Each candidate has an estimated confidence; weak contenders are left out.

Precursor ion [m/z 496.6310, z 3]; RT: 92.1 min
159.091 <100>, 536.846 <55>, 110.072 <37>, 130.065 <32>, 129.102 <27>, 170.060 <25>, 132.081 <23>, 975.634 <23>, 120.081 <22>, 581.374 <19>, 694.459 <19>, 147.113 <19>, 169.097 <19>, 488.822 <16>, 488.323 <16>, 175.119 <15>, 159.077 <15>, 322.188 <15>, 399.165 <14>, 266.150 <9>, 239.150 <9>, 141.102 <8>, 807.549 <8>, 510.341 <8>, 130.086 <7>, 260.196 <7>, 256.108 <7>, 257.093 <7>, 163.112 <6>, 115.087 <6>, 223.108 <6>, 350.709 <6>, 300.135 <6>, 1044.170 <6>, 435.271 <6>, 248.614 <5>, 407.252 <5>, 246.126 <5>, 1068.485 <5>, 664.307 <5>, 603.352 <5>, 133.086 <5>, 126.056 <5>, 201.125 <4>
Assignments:
m/z 147.11: y1
m/z 260.20: y2
m/z 510.34: y4
m/z 581.37: y5
m/z 694.46: y6
m/z 807.55: y7
m/z 975.63: y9
m/z 488.32: y9++
m/z 536.85: y10++
m/z 129.10: y1-H2O
m/z 130.09: y1-NH3
m/z 256.11: b2-H2O
m/z 246.13: a2
m/z 141.10: internal-AP-CO
m/z 159.08: internal-SA
m/z 169.10: internal-AP
m/z 266.15: internal-APP
m/z 322.19: internal-IAH
m/z 435.27: internal-LIAH
m/z 110.07: imm H
m/z 159.09: imm W
m/z 488.82: y9++ isotope
Top hit: WSAAPPALIAHLLK
Match confidence: 99%
PTMs: none; Calculated mass: 1486.8660 Da; Precursor error: +3.5 ppm; Intensity explained: 67%; Backbone bonds with an ion: 8 of 13; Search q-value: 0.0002; Protein match: Uncharacterized protein (MXAN_7065, Q1CWP5); Position in protein: 362-375; Observed mass: 1486.871 Da

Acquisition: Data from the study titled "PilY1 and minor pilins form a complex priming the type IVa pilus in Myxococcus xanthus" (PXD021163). Source species: Myxococcus xanthus DK 1622. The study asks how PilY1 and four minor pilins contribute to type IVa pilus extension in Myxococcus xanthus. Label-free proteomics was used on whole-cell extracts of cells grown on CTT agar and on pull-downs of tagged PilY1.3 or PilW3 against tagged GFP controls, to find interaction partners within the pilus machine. The protein sample was treated with trypsin for digestion. The mass spectrometer was Q Exactive.